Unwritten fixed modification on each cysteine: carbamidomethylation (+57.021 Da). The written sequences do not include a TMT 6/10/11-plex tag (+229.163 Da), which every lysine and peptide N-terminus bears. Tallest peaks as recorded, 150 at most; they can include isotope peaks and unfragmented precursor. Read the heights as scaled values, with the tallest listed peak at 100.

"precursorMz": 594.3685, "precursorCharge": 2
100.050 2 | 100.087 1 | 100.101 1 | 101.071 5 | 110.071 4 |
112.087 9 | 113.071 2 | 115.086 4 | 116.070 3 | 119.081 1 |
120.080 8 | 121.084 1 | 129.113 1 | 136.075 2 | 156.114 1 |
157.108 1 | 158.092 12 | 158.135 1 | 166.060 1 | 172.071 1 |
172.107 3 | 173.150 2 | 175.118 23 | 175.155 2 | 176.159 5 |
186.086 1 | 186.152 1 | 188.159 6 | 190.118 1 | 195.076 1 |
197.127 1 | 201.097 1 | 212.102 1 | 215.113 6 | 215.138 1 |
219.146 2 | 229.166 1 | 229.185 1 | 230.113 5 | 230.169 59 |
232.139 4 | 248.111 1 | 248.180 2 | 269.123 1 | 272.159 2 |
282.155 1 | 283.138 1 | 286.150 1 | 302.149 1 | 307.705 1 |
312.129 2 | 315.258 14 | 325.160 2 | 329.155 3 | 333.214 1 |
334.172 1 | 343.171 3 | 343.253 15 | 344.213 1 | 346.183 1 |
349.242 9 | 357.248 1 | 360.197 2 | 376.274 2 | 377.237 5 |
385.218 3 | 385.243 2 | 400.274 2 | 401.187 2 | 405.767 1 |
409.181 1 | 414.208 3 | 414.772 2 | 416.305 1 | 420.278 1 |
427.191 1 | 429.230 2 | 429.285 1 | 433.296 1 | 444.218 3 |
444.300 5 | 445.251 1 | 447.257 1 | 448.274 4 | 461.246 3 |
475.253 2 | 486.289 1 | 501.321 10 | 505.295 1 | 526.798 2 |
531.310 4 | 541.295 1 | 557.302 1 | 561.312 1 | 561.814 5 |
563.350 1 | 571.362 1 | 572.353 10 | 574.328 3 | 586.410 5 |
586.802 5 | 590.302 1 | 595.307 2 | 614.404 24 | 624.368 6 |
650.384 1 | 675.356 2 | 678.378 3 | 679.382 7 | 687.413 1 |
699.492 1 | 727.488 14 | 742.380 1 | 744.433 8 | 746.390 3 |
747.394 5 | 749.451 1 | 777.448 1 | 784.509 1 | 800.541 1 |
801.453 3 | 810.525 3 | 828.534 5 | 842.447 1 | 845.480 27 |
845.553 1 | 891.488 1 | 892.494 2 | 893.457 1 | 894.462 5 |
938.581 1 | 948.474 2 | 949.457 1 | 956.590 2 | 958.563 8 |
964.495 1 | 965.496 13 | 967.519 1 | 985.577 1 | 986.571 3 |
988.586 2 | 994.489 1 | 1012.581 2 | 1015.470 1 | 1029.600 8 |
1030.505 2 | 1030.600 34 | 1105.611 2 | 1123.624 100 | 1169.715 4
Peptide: ITGIITQGR
Probability: 99%
Modifications: only the fixed ones
Elemental formula: C49[13C]4H95N14[15N]O15
Monoisotopic mass: 1186.7237 Da
Explained intensity: 41%
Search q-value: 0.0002
Identified fragments:
175.118 → y(1)
232.139 → y(2)
360.197 → y(3)
461.246 → y(4)
574.328 → y(5)
687.413 → y(6)
344.213 → y(6)^2+
744.433 → y(7)
845.480 → y(8)
343.253 → b(1)
444.300 → b(2)
501.321 → b(3)
614.404 → b(4)
727.488 → b(5)
828.534 → b(6)
956.590 → b(7)
157.108 → y(1)-H2O
158.092 → y(1)-NH3
215.113 → y(2)-NH3
343.171 → y(3)-NH3
444.218 → y(4)-NH3
557.302 → y(5)-NH3
810.525 → b(6)-H2O
938.581 → b(7)-H2O
315.258 → a(1)
416.305 → a(2)
586.410 → a(4)
699.492 → a(5)
800.541 → a(6)
272.159 → TGI internal
385.243 → TGII internal
101.071 → imm(Q)
112.087 → imm(R-NH3)
129.113 → imm(R)
230.169 → intact tag

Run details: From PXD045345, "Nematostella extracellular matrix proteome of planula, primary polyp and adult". Sample origin: Nematostella vectensis. Experimental condition: material: decellularized mesoglea (extracellular matrix). Digested with trypsin. Instrument | Q Exactive.